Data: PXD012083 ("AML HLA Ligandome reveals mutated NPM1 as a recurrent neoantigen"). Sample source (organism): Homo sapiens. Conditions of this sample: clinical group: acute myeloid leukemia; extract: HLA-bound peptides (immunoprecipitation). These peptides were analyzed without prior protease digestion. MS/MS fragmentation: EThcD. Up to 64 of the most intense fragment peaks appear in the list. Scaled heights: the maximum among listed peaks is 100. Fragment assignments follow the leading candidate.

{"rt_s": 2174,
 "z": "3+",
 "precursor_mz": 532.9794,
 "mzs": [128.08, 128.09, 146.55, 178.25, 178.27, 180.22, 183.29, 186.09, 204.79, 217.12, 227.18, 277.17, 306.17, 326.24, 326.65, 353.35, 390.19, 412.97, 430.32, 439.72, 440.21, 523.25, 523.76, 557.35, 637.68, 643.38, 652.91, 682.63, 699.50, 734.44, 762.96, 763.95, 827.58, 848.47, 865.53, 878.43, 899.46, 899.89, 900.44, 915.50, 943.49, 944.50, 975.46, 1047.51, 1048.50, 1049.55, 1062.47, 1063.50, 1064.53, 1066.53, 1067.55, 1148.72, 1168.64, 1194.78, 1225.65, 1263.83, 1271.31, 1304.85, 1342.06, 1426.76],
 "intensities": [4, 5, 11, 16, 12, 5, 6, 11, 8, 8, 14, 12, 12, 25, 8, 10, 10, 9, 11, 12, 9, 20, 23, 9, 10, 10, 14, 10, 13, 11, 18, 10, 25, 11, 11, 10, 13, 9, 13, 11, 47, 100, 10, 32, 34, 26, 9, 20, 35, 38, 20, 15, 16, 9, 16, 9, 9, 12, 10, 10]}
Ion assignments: c4 (430.32) | b11-18^2+ (557.35) | c12^2+ (652.91) | c7 (699.50) | c13^2+ (734.44) | c14^2+ (762.96) | c8 (827.58) | z8 (899.46) | c11 (1148.72) | z11 (1168.64) | z12 (1225.65)
Interpretation: KKVGIVGKYGTRYGA
P(correct): 99%
Alternatives: none close
PTMs: none
Chemical formula: C73H121N21O19
Theoretical neutral mass: 1595.9148 Da
Precursor error: +1.0 ppm
Intensity explained: 17%
From protein: Large ribosomal subunit protein eL43 (RPL37A, P61513)
Protein positions: 6-20
Measured neutral mass: 1595.916 Da
Residues whose order the peaks leave open: K1-V3, I5-G7, Y9-T11